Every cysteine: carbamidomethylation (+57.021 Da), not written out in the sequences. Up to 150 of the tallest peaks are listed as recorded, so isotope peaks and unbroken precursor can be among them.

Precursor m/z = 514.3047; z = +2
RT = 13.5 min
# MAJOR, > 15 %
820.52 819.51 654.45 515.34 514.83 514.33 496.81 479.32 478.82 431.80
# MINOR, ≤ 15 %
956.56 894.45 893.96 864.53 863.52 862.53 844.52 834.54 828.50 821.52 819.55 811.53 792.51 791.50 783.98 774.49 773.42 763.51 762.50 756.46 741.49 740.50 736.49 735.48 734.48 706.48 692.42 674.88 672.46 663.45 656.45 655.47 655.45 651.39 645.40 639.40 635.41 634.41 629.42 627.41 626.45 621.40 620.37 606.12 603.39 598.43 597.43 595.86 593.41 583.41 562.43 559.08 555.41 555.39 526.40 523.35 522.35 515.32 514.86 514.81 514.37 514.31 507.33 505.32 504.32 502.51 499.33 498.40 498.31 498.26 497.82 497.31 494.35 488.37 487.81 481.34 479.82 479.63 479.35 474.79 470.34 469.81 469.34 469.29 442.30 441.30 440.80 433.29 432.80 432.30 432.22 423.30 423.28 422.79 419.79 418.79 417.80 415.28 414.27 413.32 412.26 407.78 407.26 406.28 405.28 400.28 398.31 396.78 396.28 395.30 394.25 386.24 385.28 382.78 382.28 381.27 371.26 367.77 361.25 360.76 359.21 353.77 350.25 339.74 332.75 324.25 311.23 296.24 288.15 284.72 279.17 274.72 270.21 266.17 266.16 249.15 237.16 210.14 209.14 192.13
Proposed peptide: AHGKKVLGAF
Reliability: 0.99
Also possible: none in contention
Modified residues: none
Elemental formula: C48H78N14O11
Calculated mass: 1026.5974 Da
Backbone bonds with an ion: 9 of 9
Precursor neutral mass: 1026.595 Da
Peptide ends: one end was not made by the enzyme
Peak identities:
mz,ion
209.14,b2
237.16,y2
266.16,b3
367.77,b7++
394.25,b4
396.28,b8++
407.26,y4
431.80,b9++
478.82,y9++
504.32,b5-H2O
522.35,b5
523.35,b5 isotope
603.39,b6-H2O
621.40,b6
634.41,y6
734.48,b7
735.48,b7 isotope
762.50,y7
774.49,b8-NH3
791.50,b8
792.51,b8 isotope
819.51,y8
844.52,b9-H2O
862.53,b9
863.52,b9 isotope
956.56,y9

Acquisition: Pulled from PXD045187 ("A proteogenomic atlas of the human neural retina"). The sample originates from Homo sapiens. Proteogenomic atlas of the healthy human neural retina, combining long-read RNA sequencing, whole-genome sequencing and shotgun proteomics to find novel transcript and protein isoforms. Neural retina from three donors without visual impairment was digested with several proteases to maximise coverage and searched against a custom database of predicted novel open reading frames. Proteolytic enzyme: chymotrypsin. The instrument used was timsTOF Pro 2. Fragment masses are of low resolution, good to about 0.5 m/z.